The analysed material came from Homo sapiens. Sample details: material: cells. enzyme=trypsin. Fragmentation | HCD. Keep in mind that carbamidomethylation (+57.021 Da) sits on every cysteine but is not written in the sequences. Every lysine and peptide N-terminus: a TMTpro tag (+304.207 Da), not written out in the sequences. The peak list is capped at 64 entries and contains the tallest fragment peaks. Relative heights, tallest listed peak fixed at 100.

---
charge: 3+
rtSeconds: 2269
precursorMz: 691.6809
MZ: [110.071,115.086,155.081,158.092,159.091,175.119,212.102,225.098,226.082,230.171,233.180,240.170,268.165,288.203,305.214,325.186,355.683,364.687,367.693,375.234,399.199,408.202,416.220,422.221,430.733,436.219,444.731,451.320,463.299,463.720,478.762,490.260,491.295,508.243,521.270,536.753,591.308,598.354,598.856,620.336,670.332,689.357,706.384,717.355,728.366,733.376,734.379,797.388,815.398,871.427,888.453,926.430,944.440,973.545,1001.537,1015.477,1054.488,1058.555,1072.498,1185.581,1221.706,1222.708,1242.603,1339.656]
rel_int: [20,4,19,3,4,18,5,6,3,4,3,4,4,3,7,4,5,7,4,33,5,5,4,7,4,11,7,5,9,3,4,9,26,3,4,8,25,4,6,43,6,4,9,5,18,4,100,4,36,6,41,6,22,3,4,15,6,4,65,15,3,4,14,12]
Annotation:
175.119 → y1 +R
288.203 → y2 +L
375.234 → y3 +S
490.260 → y4 +D
591.308 → y5 +T
728.366 → y6 +H
364.687 → y6++
815.398 → y7 +S
408.202 → y7++
944.440 → y8 +E
1015.477 → y9 +A
508.243 → y9++
1072.498 → y10 +G
536.753 → y10++
1185.581 → y11 +L
1242.603 → y12 +G
1339.656 → y13 +P
670.332 → y13++
491.295 → b1 +W
620.336 → b2 +E
734.379 → b3 +N
888.453 → b5 +PG
1001.537 → b6 +L
1058.555 → b7 +G
158.092 → y1-NH3
355.683 → y6-H2O++
797.388 → y7-H2O
399.199 → y7-H2O++
926.430 → y8-H2O
463.720 → y8-H2O++
1054.488 → y10-H2O
717.355 → b3-NH3
871.427 → b5-NH3
463.299 → a1
706.384 → a3
973.545 → a6
155.081 → internal-PG
212.102 → internal-NP
225.098 → internal-SH
268.165 → internal-PGL
325.186 → internal-PGLG
110.071 → Imm-H
159.091 → Imm-W
305.214 → whole tag
Likeliest peptide: WENPGLGAESHTDSLR (very high)
Mods: only the fixed ones; Chemical formula: C83[13C]7H138N24[15N]2O30; Theoretical neutral mass: 2072.0248 Da; Precursor error: -1.9 ppm; Intensity explained: 88%; Cleavages seen: 15 of 15; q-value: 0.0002; Protein match: LIM domain and actin-binding protein 1 (LIMA1, Q9UHB6); Protein positions: 76-91; Protein's organism: Homo sapiens; Order not shown by the fragments: none